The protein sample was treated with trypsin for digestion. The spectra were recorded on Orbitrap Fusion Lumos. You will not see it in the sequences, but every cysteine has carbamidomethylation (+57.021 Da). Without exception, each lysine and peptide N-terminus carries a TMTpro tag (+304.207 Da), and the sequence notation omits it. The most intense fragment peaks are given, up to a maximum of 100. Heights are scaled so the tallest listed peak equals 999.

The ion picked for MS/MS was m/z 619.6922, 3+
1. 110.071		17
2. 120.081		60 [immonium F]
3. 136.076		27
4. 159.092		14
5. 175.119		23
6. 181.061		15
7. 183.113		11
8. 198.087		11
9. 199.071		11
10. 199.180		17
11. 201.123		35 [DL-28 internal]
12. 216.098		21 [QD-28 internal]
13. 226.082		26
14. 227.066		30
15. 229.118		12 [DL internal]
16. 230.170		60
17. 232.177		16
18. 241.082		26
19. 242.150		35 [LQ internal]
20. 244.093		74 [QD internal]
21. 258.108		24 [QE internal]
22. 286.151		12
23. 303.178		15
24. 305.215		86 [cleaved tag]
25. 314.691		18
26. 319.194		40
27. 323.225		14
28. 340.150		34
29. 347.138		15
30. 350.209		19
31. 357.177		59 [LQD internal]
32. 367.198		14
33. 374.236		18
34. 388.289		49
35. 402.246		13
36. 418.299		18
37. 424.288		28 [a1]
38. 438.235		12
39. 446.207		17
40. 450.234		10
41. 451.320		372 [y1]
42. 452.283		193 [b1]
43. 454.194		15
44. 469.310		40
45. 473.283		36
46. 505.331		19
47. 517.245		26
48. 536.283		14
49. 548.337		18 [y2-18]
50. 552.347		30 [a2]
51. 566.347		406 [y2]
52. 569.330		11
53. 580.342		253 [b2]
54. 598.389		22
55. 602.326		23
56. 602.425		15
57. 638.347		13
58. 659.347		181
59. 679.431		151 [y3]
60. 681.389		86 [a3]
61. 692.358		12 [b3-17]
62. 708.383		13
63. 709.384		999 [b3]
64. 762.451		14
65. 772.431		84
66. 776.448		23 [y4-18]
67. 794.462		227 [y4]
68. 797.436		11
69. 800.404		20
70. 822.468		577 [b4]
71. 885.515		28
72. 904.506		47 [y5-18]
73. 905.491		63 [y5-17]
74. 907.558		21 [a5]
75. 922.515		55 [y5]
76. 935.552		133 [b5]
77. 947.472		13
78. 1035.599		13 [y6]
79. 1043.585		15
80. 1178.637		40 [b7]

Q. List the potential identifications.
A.
- FQELLQDLDK (99%)

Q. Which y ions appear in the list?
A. y1, y2, y3, y4, y5 and y6.

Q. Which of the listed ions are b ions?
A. b1, b2, b3, b4, b5 and b7.

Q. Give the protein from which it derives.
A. Large ribosomal subunit protein mL64 (Gadd45gip1, Q9CR59), residues 175 to 184.